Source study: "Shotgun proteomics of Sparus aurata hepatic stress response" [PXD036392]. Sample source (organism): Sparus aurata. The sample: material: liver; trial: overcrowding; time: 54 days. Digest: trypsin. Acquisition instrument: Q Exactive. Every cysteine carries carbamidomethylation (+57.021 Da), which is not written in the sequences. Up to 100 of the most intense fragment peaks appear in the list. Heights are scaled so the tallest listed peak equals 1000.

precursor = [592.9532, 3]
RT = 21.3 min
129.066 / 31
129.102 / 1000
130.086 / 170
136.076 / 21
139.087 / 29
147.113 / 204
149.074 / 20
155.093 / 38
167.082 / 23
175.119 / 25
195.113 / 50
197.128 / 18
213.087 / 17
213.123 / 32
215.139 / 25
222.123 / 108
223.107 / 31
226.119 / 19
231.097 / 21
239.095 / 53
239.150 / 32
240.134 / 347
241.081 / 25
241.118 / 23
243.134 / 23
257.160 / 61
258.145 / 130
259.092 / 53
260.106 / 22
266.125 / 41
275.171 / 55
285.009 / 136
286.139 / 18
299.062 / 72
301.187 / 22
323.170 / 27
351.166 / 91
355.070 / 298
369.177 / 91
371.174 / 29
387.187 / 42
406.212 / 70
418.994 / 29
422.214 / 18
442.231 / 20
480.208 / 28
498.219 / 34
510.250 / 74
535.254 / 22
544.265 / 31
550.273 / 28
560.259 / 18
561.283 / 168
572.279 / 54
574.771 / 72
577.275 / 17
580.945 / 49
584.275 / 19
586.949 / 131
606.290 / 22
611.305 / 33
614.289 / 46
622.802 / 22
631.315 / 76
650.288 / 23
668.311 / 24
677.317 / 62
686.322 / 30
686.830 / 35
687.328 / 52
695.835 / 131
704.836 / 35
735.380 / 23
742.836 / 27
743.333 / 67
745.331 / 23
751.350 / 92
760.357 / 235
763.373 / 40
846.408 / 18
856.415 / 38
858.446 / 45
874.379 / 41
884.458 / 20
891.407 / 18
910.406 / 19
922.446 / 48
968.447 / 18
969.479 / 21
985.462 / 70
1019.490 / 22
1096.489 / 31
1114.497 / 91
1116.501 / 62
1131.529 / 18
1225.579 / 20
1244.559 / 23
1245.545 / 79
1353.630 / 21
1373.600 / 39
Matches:
#1 EKEELEQREAEMQK (99%)
Error: +1.0 ppm; Matched intensity: 55%; Backbone bonds with an ion: 10 of 13; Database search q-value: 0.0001; Source protein: Eukaryotic translation initiation factor 3 subunit A (EIF3A, A0A671XTV4); Residues: 590-603; Species: Sparus aurata; Precursor neutral mass: 1775.838 Da; Stretches of unproven order: E1-K2, Q7-E9
Assignments: 129.102: y1-H2O; 240.134: b2-H2O; 760.357: y12^2; 147.113: y1; 130.086: y1-NH3; 586.949: prec-H2O^3; 695.835: y11^2; 258.145: b2; 751.350: y12-H2O^2; 369.177: b3-H2O; 631.315: y10^2; 510.250: y8^2; 574.771: y9^2; 406.212: y3; 743.333: b12-NH3^2; 677.317: b11-H2O^2; 257.160: y2-H2O; 275.171: y2; 687.328: y11-NH3^2; 387.187: b3; 686.830: y11-H2O^2; 498.219: b4-H2O; 611.305: b5-H2O; 686.322: b11^2; 742.836: b12-H2O^2; 241.118: b2-NH3; 1019.490: y8; 535.254: y4; 622.802: y10-NH3^2; 606.290: y5; 1353.630: b11-H2O; 1225.579: b10-NH3; 577.275: b9-H2O^2